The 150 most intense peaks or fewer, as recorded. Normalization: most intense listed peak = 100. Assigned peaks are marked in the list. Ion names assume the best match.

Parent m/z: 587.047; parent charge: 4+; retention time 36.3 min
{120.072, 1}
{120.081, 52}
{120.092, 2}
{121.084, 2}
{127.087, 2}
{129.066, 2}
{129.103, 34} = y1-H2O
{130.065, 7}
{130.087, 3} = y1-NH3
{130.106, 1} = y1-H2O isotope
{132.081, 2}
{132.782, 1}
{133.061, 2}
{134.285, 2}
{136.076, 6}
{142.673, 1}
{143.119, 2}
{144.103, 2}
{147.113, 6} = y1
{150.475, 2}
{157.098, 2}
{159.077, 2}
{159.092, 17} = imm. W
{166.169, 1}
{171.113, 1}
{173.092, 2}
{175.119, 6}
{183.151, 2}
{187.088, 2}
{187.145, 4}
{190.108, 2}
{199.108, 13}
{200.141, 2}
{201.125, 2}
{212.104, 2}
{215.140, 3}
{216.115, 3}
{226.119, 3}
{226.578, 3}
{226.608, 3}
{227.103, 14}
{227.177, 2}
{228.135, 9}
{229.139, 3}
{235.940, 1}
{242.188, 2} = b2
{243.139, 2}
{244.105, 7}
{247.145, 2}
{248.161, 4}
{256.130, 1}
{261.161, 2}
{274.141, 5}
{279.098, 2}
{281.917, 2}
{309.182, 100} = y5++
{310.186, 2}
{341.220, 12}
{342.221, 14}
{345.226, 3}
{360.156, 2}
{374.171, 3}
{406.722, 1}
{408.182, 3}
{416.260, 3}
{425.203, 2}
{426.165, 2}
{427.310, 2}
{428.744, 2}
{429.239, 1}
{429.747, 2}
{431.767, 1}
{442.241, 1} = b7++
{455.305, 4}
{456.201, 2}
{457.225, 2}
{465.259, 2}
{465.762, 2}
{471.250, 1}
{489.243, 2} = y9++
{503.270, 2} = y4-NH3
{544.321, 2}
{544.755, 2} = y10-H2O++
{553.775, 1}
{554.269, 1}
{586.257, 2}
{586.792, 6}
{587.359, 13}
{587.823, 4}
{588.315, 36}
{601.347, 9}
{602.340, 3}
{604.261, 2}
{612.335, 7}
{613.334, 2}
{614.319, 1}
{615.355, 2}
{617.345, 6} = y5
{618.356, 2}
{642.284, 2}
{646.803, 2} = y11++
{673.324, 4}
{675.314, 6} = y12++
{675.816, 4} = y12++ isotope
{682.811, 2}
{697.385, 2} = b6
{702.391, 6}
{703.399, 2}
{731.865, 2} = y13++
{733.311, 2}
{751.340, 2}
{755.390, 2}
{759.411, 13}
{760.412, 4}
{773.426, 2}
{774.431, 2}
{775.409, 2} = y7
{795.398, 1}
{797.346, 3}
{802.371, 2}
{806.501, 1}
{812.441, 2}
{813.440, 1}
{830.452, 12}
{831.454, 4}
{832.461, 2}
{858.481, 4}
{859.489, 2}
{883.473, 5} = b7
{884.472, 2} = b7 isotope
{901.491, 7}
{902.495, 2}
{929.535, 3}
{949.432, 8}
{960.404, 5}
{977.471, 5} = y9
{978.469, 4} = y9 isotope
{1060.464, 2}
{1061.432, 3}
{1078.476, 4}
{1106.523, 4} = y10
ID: LKPTQEWIGWESDSAPMNKK - good
Chemical formula: C105H161N27O32S
Calculated monoisotopic mass: 2344.1522 Da
Matched intensity: 31%
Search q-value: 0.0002
Observed mass: 2344.159 Da
Order taken from the database: L1-K2, P3-E6, S12-D13, S14-A15, P16-K19
Probable co-eluting peptide: KDPGTIFVAGATGQAGIR [z=3] - 175.119 y1, 345.226 y3, 416.260 y4, 544.321 y5, 601.347 y6, 612.335 b6, 702.391 y7, 759.411 b7, 773.426 y8, 830.452 y9, 858.481 b8, 901.491 y10

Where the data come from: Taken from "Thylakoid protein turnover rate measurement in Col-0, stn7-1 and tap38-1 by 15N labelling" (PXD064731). Sampled organism(s): Arabidopsis thaliana. The sample: strain: Col-0; genotype: wild type; treatment: 15N metabolic labelling. The enzyme used for digestion was trypsin. Fragment spectra were generated by HCD and measured on Orbitrap Exploris 240.